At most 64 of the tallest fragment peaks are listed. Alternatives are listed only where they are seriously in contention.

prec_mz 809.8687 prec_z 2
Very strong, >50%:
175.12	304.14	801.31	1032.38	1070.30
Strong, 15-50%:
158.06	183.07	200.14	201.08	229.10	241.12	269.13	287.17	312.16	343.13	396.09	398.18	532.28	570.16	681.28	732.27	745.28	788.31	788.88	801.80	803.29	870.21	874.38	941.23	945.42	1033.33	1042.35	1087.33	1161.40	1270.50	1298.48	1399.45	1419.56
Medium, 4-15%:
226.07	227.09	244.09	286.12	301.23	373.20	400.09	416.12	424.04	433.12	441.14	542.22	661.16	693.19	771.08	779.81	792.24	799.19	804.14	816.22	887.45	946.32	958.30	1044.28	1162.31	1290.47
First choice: (carb)-REEESAAAAEVEER (prob. 90%)
Chemical formula: C63H103N21O29
Monoisotopic mass: 1617.7231 Da
Cleavages seen: 13 of 13
Neutral mass: 1617.723 Da
Order not shown by the fragments: none
Peaks accounted for: {"175.12": "y(1)", "304.14": "y(2)", "433.12": "y(3)", "532.28": "y(4)", "661.16": "y(5)", "732.27": "y(6)", "803.29": "y(7)", "874.38": "y(8)", "945.42": "y(9)", "1032.38": "y(10)", "1161.40": "y(11)", "1290.47": "y(12)", "1419.56": "y(13)", "200.14": "b(1)", "745.28": "b(6)", "816.22": "b(7)", "887.45": "b(8)", "958.30": "b(9)", "1087.33": "b(10)", "158.06": "y(1)-NH3", "286.12": "y(2)-H2O", "287.17": "y(2)-NH3", "416.12": "y(3)-NH3", "312.16": "b(2)-NH3", "441.14": "b(3)-NH3", "570.16": "b(4)-NH3", "799.19": "b(7)-NH3", "1298.48": "b(12)-NH3", "301.23": "a(2)", "801.31": "precursor-H2O 2+", "801.80": "precursor-NH3 2+", "804.14": "y(7) 13C", "946.32": "y(9) 13C", "1033.33": "y(10) 13C", "1162.31": "y(11) 13C"}

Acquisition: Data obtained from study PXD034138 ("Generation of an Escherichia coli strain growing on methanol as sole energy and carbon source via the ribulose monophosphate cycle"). The material is from Escherichia coli. Recorded for this sample: material: cells. The digest was prepared with trypsin. MS/MS acquired on Orbitrap Fusion Lumos. Fragment m/z values are accurate only to about 0.5.